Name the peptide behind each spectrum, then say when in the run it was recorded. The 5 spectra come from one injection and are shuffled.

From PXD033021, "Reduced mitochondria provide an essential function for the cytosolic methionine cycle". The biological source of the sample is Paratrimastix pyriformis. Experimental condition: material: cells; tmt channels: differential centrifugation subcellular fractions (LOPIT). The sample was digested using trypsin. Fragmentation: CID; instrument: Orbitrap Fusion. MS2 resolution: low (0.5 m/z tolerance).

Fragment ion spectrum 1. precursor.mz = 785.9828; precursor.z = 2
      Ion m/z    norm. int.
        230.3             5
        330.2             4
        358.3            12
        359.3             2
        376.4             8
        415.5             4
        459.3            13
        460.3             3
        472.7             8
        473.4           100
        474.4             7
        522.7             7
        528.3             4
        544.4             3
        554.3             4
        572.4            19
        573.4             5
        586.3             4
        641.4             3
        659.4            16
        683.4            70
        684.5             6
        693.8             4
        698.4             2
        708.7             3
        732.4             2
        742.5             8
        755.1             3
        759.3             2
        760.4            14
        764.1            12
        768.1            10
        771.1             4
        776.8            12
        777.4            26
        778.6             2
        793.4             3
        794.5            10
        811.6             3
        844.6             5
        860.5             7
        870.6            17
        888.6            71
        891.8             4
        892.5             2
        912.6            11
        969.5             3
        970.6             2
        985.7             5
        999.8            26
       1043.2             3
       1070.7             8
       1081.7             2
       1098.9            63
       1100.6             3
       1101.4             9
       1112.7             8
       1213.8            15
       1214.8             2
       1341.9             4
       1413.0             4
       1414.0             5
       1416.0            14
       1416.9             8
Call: (tmt)-QTLSTQPLPK(tmt) [secure]
Fragment assignments:
  376.4 y1
  473.4 y2
  586.3 y3
  683.4 y4
  811.6 y5
  912.6 y6
  999.8 y7
  1112.7 y8
  1213.8 y9
  358.3 b1
  459.3 b2
  572.4 b3
  659.4 b4
  760.4 b5
  888.6 b6
  985.7 b7
  794.5 y5-NH3
  554.3 b3-H2O
  641.4 b4-H2O
  742.5 b5-H2O
  870.6 b6-H2O
  1081.7 b8-NH3
  330.2 a1
  544.4 a3
  1070.7 a8
  776.8 p-H2O(2+)
  460.3 b2+i
  474.4 y2+i
  573.4 b3+i
  684.5 y4+i
  1214.8 y9+i
RT (min): 79.4

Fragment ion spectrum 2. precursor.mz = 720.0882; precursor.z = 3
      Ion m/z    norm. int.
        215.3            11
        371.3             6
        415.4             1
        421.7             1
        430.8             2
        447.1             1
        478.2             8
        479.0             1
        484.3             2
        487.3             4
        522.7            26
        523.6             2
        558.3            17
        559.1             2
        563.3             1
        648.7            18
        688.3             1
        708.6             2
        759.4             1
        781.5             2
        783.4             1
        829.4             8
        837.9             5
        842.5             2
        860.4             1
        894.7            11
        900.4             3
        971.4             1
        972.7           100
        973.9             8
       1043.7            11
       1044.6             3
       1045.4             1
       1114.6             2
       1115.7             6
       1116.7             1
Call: (tmt)-AVYPVTLAAPYGELLRPV [secure]
Fragment assignments:
  215.3 y2
  371.3 y3
  484.3 y4
  1043.7 y9
  522.7 y9(2+)
  1114.6 y10
  487.3 b7(2+)
  1115.7 b9
  837.9 b14(2+)
  894.7 b15(2+)
  972.7 b16(2+)
  558.3 b9(2+) or y10(2+)
  1116.7 b9+i
RT (min): 149.6

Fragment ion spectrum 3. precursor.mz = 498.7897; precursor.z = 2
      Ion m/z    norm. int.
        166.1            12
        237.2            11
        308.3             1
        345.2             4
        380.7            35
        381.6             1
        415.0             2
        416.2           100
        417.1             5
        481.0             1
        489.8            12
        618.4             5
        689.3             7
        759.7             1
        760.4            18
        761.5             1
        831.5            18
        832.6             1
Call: (tmt)-AGLFAAAF [secure]
Fragment assignments:
  166.1 y1
  237.2 y2
  618.4 b4
  689.3 b5
  760.4 b6
  831.5 b7
  489.8 p-H2O(2+)
  761.5 b6+i
  832.6 b7+i
RT (min): 146.6

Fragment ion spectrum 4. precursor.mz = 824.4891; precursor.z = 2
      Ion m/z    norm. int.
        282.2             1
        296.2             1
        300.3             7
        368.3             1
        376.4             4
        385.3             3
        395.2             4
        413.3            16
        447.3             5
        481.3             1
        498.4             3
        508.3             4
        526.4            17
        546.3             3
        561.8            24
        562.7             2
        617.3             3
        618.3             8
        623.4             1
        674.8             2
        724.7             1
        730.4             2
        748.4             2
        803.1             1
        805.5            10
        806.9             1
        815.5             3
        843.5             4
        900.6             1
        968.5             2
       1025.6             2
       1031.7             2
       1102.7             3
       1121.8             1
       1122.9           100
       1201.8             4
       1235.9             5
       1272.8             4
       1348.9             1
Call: SLVIIPGYGMAVAK(tmt) [secure]
Fragment assignments:
  376.4 y1
  447.3 y2
  546.3 y3
  617.3 y4
  748.4 y5
  805.5 y6
  968.5 y7
  1025.6 y8
  1122.9 y9
  561.8 y9(2+)
  1235.9 y10
  618.3 y10(2+)
  674.8 y11(2+)
  300.3 b3
  413.3 b4
  526.4 b5
  623.4 b6
  843.5 b8
  900.6 b9
  1031.7 b10
  1102.7 b11
  1201.8 b12
  1272.8 b13
  282.2 b3-H2O
  395.2 b4-H2O
  508.3 b5-H2O
  385.3 a4
  498.4 a5
RT (min): 124.4

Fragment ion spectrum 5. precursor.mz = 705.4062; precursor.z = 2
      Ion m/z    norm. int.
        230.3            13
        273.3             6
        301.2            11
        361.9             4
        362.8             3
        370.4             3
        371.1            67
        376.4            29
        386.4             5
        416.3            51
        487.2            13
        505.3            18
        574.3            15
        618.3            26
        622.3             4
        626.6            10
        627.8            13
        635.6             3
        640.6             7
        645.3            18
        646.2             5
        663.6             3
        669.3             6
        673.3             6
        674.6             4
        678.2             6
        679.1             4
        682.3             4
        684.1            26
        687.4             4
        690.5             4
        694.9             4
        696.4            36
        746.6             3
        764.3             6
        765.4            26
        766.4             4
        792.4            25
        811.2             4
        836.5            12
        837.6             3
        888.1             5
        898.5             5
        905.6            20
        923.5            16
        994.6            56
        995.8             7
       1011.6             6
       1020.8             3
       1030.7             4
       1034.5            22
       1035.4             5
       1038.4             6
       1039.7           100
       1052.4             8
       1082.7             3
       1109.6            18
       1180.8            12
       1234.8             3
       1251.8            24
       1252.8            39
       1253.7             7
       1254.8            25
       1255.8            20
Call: (tmt)-ADASAFLEK(tmt) [secure]
Fragment assignments:
  376.4 y1
  505.3 y2
  618.3 y3
  765.4 y4
  836.5 y5
  923.5 y6
  994.6 y7
  1109.6 y8
  301.2 b1
  416.3 b2
  487.2 b3
  574.3 b4
  645.3 b5
  792.4 b6
  905.6 b7
  1034.5 b8
  273.3 a1
  696.4 p-H2O(2+)
  646.2 b5+i
  766.4 y4+i
  837.6 y5+i
  995.8 y7+i
  1035.4 b8+i
RT (min): 98.2